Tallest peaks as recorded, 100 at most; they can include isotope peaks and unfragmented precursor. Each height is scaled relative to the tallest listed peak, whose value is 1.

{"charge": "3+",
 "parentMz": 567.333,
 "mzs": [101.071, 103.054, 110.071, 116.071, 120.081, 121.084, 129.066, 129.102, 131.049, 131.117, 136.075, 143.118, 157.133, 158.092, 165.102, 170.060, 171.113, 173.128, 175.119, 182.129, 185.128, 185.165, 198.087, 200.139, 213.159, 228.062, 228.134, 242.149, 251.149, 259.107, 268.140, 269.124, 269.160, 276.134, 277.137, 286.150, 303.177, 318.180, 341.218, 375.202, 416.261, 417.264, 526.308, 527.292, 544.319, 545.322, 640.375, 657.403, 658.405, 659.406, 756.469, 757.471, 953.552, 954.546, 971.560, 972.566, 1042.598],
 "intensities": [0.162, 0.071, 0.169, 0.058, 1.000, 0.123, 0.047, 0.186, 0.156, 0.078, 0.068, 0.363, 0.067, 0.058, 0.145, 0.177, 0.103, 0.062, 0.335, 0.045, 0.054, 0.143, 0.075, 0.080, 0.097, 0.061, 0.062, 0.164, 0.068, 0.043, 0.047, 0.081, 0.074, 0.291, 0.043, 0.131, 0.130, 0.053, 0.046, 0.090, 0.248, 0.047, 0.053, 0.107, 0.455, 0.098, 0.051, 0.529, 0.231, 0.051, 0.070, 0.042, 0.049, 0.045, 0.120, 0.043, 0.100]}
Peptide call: GLFQVLAGGTVLQLQR
Assignment confidence: almost certain
Elemental formula: C77H130N22O21 | Monoisotopic mass: 1698.9781 Da | Matched intensity: 78% | From protein: Complement C1q subcomponent subunit A (C1qa, P31720) | Order taken from the database: G1-L2, Q4-L6, G8-T10
Assignments: {"120.081": "imm. F", "657.403": "y5", "544.319": "y4", "143.118": "a2", "175.119": "y1", "276.134": "FQ internal", "416.261": "y3", "658.405": "y5 13C", "242.149": "LQ internal", "101.071": "imm. Q", "185.165": "VL-CO internal", "286.150": "y2-NH3", "303.177": "y2", "121.084": "imm. F 13C", "971.560": "y9", "527.292": "b5-H2O", "171.113": "b2", "1042.598": "y10", "545.322": "y4 13C", "213.159": "VL internal", "375.202": "FQV internal", "200.139": "QV-CO internal", "756.469": "y6", "157.133": "LA-CO internal", "228.134": "QV internal", "158.092": "y1-NH3", "185.128": "LA internal", "526.308": "y4-H2O", "318.180": "b3", "640.375": "b6-H2O", "659.406": "y5 13C2", "953.552": "y9-H2O", "417.264": "y3 13C", "129.066": "AG internal", "341.218": "QVL internal", "972.566": "y9 13C", "277.137": "FQ internal 13C", "757.471": "y6 13C"}

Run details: This one is from Rattus norvegicus. Digestion enzyme: trypsin.